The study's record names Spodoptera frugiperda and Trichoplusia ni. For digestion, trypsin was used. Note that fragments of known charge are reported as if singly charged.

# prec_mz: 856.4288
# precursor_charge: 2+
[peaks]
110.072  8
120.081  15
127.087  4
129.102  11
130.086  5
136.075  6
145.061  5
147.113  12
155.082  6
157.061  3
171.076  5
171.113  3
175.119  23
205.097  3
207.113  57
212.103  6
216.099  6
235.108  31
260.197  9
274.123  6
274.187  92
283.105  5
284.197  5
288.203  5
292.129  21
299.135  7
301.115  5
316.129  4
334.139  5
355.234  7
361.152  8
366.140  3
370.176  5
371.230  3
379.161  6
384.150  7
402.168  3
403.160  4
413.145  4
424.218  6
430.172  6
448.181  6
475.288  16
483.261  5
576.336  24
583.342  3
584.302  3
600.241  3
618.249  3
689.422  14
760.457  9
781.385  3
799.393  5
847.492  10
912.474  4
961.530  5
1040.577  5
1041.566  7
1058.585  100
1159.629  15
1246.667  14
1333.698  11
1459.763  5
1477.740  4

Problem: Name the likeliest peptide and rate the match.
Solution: SFGSSSTPNSALTSQLK
How sure: 0.99
Could also be: -

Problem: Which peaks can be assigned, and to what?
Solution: 120.081 = imm(F), 129.102 = y1-H2O, 130.086 = y1-NH3, 145.061 = internal GS, 147.113 = y1, 205.097 = internal FG, 207.113 = a2, 212.103 = internal PN, 216.099 = internal SQ, 235.108 = b2, 260.197 = y2, 292.129 = b3, 299.135 = internal PNS, 361.152 = b4-H2O, 371.230 = y3-NH3, 379.161 = b4, 448.181 = b5-H2O, 475.288 = y4, 576.336 = y5, 584.302 = internal PNSALT, 689.422 = y6, 760.457 = y7, 847.492 = y8, 961.530 = y9, 1040.577 = y10-H2O, 1041.566 = y10-NH3, 1058.585 = y10, 1159.629 = y11, 1246.667 = y12, 1333.698 = y13, 1477.740 = y15

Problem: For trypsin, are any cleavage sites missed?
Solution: Count: 0.